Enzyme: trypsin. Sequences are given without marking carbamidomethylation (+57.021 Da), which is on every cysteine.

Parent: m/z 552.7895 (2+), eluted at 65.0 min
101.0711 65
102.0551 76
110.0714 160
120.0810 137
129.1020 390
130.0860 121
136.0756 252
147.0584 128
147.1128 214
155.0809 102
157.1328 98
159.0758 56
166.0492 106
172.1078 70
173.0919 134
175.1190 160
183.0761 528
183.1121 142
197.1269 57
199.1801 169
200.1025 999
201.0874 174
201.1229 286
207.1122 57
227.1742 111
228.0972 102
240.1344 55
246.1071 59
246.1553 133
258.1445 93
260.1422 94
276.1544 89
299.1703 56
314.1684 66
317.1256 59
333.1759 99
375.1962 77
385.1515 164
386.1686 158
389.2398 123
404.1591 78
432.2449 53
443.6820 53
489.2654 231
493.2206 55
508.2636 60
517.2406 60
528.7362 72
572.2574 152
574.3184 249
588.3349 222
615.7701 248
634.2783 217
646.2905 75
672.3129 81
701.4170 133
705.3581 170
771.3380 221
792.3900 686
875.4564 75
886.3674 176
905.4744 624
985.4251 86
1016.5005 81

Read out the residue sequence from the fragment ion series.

The 2+ precursor at m/z 552.7895 corresponds to a neutral mass of 1103.564 Da.

Reading the y ions from the C-terminus, with water plus a proton (19.018) as the start:
y1 147.1128: +128.0950 = K
y2 276.1544: +129.0416 = E
y3 389.2398: +113.0854 = L/I
y5 574.3184: +185.0786 = tentatively A + N, or G + Q, order unknown
y6 705.3581: +131.0397 = M
y7 792.3900: +87.0319 = S
y8 905.4744: +113.0844 = L/I
Last y ion to whole peptide (MH+): 199.10 = tentatively A + Q, order unknown

Combined: <199.10>LSM<185.0786>LEK. These steps give only the mass of each gap. I and L are not distinguished.

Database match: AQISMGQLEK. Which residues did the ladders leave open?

199.10 Da is AQ, whose residues add up to 199.096.
185.0786 Da is GQ, whose residues add up to 185.080.
Peptide mass: 1103.564 Da (calculated).

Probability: 0.99
Assignments: 101.0711 (imm(Q)), 102.0551 (imm(E)), 129.1020 (y1-18), 130.0860 (y1-17), 147.1128 (y1), 172.1078 (a2), 183.0761 (b2-17), 200.1025 (b2), 258.1445 (y2-18), 276.1544 (y2), 299.1703 (internal GQL), 317.1256 (internal MGQ), 389.2398 (y3), 404.1591 (internal SMGQ), 508.2636 (y9-18^2+), 574.3184 (y5), 705.3581 (y6), 792.3900 (y7), 905.4744 (y8), 1016.5005 (y9-17)
Probable second peptide in the scan: EALLSSAVDHGSDEAR, charge 3, m/z 552.93; its peaks: 175.1190 (y1), 201.0874 (b2), 246.1553 (y2), 314.1684 (b3), 375.1962 (y3), 634.2783 (y6), 771.3380 (y7), 886.3674 (y8), 985.4251 (y9)